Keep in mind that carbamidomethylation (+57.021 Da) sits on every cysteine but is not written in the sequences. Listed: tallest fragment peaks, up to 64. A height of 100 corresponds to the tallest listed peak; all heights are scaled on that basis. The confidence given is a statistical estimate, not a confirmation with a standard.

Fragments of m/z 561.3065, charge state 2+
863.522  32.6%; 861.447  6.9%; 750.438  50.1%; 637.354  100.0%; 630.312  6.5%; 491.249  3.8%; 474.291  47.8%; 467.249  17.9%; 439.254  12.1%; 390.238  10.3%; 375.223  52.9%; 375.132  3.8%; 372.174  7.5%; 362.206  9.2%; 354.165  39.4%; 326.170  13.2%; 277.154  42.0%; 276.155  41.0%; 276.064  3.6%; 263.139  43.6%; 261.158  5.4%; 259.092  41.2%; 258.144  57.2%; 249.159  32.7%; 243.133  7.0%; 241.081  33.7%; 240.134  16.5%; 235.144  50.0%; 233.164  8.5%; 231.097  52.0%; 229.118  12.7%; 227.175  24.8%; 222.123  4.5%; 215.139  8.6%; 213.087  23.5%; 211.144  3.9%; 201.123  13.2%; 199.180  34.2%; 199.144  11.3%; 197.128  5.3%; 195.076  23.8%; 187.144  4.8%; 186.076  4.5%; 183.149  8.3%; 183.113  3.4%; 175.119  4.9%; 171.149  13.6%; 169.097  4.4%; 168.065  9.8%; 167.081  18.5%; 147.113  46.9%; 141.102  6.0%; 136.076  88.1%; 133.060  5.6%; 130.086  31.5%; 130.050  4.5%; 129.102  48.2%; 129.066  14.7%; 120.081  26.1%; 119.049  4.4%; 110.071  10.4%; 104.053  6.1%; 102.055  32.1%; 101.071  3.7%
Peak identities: a1 = 102.055, y1-H2O = 129.102, y1-NH3 = 130.086, imm Y = 136.076, y1 = 147.113, int VV-CO = 171.149, int VV = 199.144, int LL-CO = 199.180, int VE-CO = 201.123, int EL-CO = 215.139, int LL = 227.175, int VE = 229.118, a2 = 231.097, int YV-CO = 235.144, b2-H2O = 241.081, int EL = 243.133, int LY-CO = 249.159, y2-H2O = 258.144, b2 = 259.092, int YV = 263.139, y2 = 276.155, int LY = 277.154, b3-H2O = 354.165, int YVV = 362.206, b3 = 372.174, y3 = 375.223, int LLY = 390.238, b4-H2O = 467.249, y4 = 474.291, int YVVE = 491.249, b5-H2O = 630.312, y5 = 637.354, y6 = 750.438, y7 = 863.522
Interpretation: EELLYVVEK 99%
Mods: none | Chemical formula: C52H84N10O17 | Monoisotopic mass: 1120.6016 Da | Share of listed intensity explained: 81% | Cleavages seen: 7 of 8 | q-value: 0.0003 | Protein match: Sphingomyelin phosphodiesterase (Bma-asm-1, A0A0K0J2S9) | Organism: Brugia malayi | Order not fixed by the main ion series: none

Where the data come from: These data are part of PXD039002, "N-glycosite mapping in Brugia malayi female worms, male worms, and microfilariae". Biological source: Brugia malayi. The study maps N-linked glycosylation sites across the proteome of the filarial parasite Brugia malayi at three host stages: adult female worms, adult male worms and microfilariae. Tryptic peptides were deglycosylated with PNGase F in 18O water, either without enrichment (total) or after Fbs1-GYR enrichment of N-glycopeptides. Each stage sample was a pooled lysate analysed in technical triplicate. Conditions of this sample: material: microfilariae; time: microfilariae; treatment: PNGase F deglycosylation in 18O water; extract: total tryptic peptides (no enrichment). The protease here was trypsin. Which instrument and fragmentation? Q Exactive and HCD.